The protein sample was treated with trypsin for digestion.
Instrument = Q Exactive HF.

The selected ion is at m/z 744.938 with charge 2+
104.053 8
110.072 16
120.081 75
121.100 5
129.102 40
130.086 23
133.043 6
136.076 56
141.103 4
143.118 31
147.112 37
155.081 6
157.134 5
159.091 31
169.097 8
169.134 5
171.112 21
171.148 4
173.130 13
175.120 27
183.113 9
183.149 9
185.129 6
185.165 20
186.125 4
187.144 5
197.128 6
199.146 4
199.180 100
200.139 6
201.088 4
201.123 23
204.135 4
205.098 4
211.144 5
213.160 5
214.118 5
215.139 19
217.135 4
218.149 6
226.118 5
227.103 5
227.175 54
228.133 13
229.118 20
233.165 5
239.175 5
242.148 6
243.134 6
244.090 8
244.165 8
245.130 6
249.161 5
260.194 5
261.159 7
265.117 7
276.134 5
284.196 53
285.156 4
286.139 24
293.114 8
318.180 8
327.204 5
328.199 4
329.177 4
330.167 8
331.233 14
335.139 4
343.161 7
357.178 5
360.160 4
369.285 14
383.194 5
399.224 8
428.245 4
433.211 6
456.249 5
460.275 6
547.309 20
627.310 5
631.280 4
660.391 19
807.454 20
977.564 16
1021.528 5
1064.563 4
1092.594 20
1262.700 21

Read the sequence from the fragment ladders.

The neutral mass of the precursor (m/z 744.938, 2+) is 1487.861 Da.

Start at 19.018 (water plus a proton) and follow the y series from the C-terminus:
y1 147.112: +128.094 = K
y2 218.149: +71.037 = A
y3 331.233: +113.084 = L/I
y4 460.275: +129.042 = E
y5 547.309: +87.034 = S
y6 660.391: +113.082 = L/I
y7 807.454: +147.063 = F
y9 977.564: +170.110 = a gap that fits A + V, or G + L/I (order open)
y10 1092.594: +115.030 = D
y12 1262.700: +170.106 = a gap that fits A + V, or G + L/I (order open)
From the end of the y ladder to the whole peptide (MH+): 226.17 = maybe L/I + L/I

b fragments, read from the N-terminus, starting with one proton (1.007):
b2 227.175: +226.168 = maybe L/I + L/I
b3 284.196: +57.021 = G

Between the cleavages of b 284.196 and y 1092.594, by the precursor mass: 113.09 = L/I

Combined: (226.168 Da)GLD(170.110 Da)FLSELAK. These steps give only the mass of each gap. Leu and Ile weigh the same, so both are written L.

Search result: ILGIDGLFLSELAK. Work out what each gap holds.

226.168 Da is IL, whose residues add up to 226.168.
170.110 Da is GL, whose residues add up to 170.106.
Calculated mass 1487.860 Da; observed 1487.861 Da.

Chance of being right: 99%
Assigned peaks:
| m/z | ion |
|---|---|
| 120.081 | immonium F |
| 129.102 | y1-H2O |
| 130.086 | y1-NH3 |
| 143.118 | internal LG-CO |
| 147.112 | y1 |
| 157.134 | internal LA-CO |
| 171.112 | internal LG |
| 185.129 | internal LA |
| 199.180 | a2 |
| 200.139 | y2-H2O |
| 201.123 | y2-NH3 |
| 215.139 | internal EL-CO |
| 218.149 | y2 |
| 227.175 | b2 |
| 229.118 | internal ID |
| 233.165 | internal LF-CO |
| 243.134 | internal EL |
| 261.159 | internal LF |
| 284.196 | b3 |
| 286.139 | internal GID |
| 318.180 | internal GLF |
| 330.167 | internal LSE |
| 331.233 | y3 |
| 343.161 | internal GIDG |
| 399.224 | internal LGID |
| 433.211 | internal DGLF |
| 460.275 | y4 |
| 547.309 | y5 |
| 660.391 | y6 |
| 807.454 | y7 |
| 977.564 | y9 |
| 1092.594 | y10 |
| 1262.700 | y12 |